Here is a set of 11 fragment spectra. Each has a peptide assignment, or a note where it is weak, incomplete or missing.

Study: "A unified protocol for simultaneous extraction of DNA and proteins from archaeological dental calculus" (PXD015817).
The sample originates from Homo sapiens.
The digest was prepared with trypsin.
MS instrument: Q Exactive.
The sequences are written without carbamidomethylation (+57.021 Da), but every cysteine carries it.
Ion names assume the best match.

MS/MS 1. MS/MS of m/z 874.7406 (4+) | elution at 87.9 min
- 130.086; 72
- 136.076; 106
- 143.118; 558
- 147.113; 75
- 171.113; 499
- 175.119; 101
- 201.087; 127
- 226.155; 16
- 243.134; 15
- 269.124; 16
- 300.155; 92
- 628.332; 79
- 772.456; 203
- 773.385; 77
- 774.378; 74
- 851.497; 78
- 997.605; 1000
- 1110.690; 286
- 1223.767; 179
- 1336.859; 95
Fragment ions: 147.113 [y1]; 772.456 [y7]; 997.605 [y9]; 1110.690 [y10]; 1223.767 [y11]; 1336.859 [y12]; 171.113 [b2]; 300.155 [b3]; 130.086 [y1-17]; 143.118 [a2]; 201.087 [int(AE)]; 226.155 [int(PK)]; 243.134 [int(LE)]
Rank 1: VAEGTQVLELPFKGDDITM(+15.99)VLILPKPEKSLAK
Chance of being right: 0.90

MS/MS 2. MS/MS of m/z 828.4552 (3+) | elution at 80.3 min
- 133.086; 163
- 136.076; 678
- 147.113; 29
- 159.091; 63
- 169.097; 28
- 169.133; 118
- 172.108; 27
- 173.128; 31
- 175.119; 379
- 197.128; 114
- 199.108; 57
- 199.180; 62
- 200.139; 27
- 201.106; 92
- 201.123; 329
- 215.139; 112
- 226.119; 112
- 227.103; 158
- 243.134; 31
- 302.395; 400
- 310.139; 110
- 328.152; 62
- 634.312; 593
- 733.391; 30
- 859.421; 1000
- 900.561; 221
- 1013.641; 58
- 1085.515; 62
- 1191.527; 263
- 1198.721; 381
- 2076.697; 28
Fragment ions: 147.113 [y1]; 900.561 [y8]; 1013.641 [y9]; 1198.721 [y11]; 634.312 [b5]; 859.421 [b7]; 1085.515 [b9]; 173.128 [int(TV-28)]; 199.108 [int(PE-28)]; 201.123 [int(TV)]; 226.119 [int(PQ)]; 227.103 [int(PE)]; 310.139 [int(PET-18)]; 328.152 [int(PET)]
Rank 1: RFCGLPQPETVGQLGTVLRNLK
Chance of being right: 0.90

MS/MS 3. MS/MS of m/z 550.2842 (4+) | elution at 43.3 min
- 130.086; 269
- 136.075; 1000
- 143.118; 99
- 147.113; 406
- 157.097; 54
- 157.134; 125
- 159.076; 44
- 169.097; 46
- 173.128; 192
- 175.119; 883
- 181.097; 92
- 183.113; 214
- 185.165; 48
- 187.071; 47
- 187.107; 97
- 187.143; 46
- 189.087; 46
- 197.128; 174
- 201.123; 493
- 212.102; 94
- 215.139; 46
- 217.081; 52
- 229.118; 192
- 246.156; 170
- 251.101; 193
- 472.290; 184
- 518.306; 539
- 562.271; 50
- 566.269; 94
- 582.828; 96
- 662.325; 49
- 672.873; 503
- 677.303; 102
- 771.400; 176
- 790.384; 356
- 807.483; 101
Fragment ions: 175.119 [y1]; 472.290 [y4]; 518.306 [y9^2]; 582.828 [y10^2]; 229.118 [b2]; 662.325 [b5]; 790.384 [b6]; 807.483 [y7-17]; 201.123 [a2]; 197.128 [int(VP)]; 212.102 [int(PN)]; 562.271 [int(NRYQ)]; 136.075 [immonium Y]
Rank 1: LDNRYQPM(+15.99)EPNPRVPLSR
Chance of being right: 0.90

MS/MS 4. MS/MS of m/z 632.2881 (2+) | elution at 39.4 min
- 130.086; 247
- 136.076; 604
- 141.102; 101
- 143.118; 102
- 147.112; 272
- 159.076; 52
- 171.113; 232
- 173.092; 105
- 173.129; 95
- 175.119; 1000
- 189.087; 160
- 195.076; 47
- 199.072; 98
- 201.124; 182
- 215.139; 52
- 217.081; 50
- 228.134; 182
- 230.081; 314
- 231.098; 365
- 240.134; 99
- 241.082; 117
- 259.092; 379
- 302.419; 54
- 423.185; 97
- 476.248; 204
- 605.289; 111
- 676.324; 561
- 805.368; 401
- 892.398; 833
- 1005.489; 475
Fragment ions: 147.112 [y1]; 676.324 [y5]; 892.398 [y7]; 1005.489 [y8]; 259.092 [b2]; 130.086 [y1-17]; 241.082 [b2-18]; 231.098 [a2]; 189.087 [int(TD-28)]; 199.072 [int(TD-18)]; 215.139 [int(LT)]; 217.081 [int(TD)]
Rank 1: EELTDEDREK
Chance of being right: 0.90

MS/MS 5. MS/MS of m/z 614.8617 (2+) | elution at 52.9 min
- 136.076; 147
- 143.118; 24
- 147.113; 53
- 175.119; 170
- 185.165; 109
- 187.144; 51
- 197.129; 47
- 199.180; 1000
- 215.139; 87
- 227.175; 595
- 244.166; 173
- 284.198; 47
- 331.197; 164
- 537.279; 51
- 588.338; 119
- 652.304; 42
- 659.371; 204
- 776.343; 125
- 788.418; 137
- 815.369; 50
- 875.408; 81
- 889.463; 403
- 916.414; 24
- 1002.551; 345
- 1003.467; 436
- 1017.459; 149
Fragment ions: none
Rank 1: no confident match

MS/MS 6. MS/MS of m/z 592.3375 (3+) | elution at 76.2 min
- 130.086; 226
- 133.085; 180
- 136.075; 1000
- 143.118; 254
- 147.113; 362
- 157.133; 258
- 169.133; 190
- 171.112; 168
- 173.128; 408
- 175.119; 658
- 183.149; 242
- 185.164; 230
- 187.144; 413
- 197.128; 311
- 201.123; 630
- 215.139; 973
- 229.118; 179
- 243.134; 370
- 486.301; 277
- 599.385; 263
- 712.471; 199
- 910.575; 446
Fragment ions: none
Rank 1: none found

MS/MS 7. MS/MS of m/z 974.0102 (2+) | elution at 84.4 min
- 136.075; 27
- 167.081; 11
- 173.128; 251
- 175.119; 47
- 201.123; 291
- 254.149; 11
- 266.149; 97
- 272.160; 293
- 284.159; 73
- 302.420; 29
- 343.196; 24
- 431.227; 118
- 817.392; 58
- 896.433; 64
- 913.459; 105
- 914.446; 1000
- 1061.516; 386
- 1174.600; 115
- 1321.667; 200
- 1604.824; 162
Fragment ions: none
Rank 1: unassigned

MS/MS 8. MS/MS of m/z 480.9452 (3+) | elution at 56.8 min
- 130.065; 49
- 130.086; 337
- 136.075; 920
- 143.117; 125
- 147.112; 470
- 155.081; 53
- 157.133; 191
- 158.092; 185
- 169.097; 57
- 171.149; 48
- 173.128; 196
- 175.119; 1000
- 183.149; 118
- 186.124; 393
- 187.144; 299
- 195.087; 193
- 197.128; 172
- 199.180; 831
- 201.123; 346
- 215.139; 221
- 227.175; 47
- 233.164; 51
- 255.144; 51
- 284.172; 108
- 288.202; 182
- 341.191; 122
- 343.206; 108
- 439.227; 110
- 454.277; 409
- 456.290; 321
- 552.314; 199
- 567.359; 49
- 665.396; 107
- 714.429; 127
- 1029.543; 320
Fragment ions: none
Rank 1: not identified

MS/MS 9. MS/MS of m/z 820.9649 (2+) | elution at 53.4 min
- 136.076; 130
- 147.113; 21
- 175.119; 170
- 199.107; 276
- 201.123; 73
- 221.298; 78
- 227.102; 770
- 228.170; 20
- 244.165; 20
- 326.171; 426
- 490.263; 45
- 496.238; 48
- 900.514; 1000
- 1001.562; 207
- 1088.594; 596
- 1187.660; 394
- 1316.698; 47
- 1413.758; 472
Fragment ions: none
Rank 1: no peptide assigned

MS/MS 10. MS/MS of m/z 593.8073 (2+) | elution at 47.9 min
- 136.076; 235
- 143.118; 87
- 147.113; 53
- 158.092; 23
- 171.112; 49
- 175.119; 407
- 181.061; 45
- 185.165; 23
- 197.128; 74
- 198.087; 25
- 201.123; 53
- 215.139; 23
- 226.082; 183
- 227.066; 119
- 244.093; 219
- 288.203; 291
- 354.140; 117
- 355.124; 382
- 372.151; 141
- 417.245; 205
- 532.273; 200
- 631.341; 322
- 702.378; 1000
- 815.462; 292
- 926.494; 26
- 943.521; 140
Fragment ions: none
Rank 1: unassigned

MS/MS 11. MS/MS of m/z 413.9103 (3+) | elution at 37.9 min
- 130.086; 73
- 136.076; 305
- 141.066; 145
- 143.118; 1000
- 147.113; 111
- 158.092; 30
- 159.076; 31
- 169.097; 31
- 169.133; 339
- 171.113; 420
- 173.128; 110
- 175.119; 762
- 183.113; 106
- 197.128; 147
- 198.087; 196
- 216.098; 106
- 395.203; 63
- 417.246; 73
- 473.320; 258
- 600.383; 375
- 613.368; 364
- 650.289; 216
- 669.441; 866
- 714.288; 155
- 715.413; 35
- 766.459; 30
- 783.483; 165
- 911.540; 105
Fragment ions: none
Rank 1: none found